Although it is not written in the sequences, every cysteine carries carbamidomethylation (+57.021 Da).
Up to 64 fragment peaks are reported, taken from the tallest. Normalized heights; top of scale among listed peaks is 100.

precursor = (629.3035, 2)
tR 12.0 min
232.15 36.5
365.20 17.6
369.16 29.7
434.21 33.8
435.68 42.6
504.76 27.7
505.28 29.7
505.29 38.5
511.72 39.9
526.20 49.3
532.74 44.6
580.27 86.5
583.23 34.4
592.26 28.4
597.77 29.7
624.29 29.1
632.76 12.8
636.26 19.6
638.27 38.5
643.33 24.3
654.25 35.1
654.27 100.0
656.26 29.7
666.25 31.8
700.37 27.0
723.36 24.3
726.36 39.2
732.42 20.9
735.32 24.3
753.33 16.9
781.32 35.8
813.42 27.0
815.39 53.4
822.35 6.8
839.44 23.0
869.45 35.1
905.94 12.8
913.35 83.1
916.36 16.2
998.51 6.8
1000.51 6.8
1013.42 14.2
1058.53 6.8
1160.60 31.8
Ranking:
* VCEHGAVCVVK (99%)
Formula: C52H88N16O16S2 | Neutral mass: 1256.592 Da | Order not shown by the fragments: V1-C2, V9-K11
Assignments:
232.15 36.5 [?]
365.20 17.6 [?]
369.16 29.7 [?]
434.21 33.8 [?]
435.68 42.6 [?]
504.76 27.7 [?]
505.28 29.7 [y4]
505.29 38.5 [?]
511.72 39.9 [?]
526.20 49.3 [b4]
532.74 44.6 [?]
580.27 86.5 [?]
583.23 34.4 [b5]
592.26 28.4 [?]
597.77 29.7 [?]
624.29 29.1 [?]
632.76 12.8 [?]
636.26 19.6 [b6-H2O]
638.27 38.5 [?]
643.33 24.3 [?]
654.25 35.1 [?]
654.27 100.0 [b6]
656.26 29.7 [?]
666.25 31.8 [?]
700.37 27.0 [?]
723.36 24.3 [?]
726.36 39.2 [?]
732.42 20.9 [y7]
735.32 24.3 [b7-H2O]
753.33 16.9 [b7]
781.32 35.8 [?]
813.42 27.0 [?]
815.39 53.4 [?]
822.35 6.8 [?]
839.44 23.0 [?]
869.45 35.1 [y8]
905.94 12.8 [?]
913.35 83.1 [b8]
916.36 16.2 [?]
998.51 6.8 [y9]
1000.51 6.8 [?]
1013.42 14.2 [?]
1058.53 6.8 [?]
1160.60 31.8 [?]

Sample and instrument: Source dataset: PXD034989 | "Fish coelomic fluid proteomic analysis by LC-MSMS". Digestion was done with trypsin. The experiment used timsTOF Pro as its mass spectrometer.